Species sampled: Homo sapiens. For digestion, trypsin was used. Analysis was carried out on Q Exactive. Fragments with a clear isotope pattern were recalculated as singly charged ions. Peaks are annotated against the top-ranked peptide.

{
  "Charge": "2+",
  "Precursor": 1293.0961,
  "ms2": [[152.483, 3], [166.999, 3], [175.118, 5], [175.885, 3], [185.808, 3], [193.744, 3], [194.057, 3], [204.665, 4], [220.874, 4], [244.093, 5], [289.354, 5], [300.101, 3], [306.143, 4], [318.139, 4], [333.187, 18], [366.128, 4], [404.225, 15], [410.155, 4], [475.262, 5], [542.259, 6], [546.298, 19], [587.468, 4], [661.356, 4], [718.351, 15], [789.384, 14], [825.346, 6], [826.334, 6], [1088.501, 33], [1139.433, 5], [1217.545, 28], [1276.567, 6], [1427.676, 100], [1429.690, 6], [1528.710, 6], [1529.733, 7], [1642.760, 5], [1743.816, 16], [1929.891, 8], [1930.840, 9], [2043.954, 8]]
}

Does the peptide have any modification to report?
No reportable modification.

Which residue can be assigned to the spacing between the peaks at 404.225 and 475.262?
Gap of 71.037 observed, consistent with residue mass 71.037 for alanine (A).

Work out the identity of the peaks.
175.118  y1
333.187  y3
404.225  y4
475.262  y5
546.298  y6
718.351  y8
789.384  y9
1088.501  y12
1217.545  y13
1427.676  y15
1528.710  y16
1642.760  y17
1743.816  y18
1929.891  y20
2043.954  y21
244.093  b2
542.259  b5
825.346  b8-NH3

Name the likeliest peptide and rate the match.
NEGQLNGETNTPIEGNQAGDAAASAR (prob. 99%)

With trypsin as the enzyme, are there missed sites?
None were missed.